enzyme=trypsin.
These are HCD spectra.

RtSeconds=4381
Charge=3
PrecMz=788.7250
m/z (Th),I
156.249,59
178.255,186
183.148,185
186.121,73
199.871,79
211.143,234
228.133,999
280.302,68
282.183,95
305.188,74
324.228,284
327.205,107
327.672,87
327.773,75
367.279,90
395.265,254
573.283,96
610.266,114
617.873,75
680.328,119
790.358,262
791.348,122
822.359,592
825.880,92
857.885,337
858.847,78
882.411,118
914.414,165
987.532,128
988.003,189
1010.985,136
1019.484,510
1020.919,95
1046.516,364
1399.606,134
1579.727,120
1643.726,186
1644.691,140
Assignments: y3 (305.188); y8 (882.411); y13 (1399.606); y15 (1643.726); y15++ (822.359); y16++ (857.885); y17++ (914.414); y19++ (1019.484); b2 (228.133); b3 (327.205); y15-CH4SO++ (790.358); y16-CH4SO++ (825.880); y19-NH3++ (1010.985); int PL-CO (183.148); int PL (211.143); int LAP (282.183); int PLL (324.228); int PLLA (395.265)
Assignment: LNVPLLAPM(ox)SQSNTHESSHASK
Match probability: 90%
Theoretical neutral mass: 2363.1540 Da | Error: -0.3 ppm | Share of listed intensity explained: 67% | Observed mass: 2363.153 Da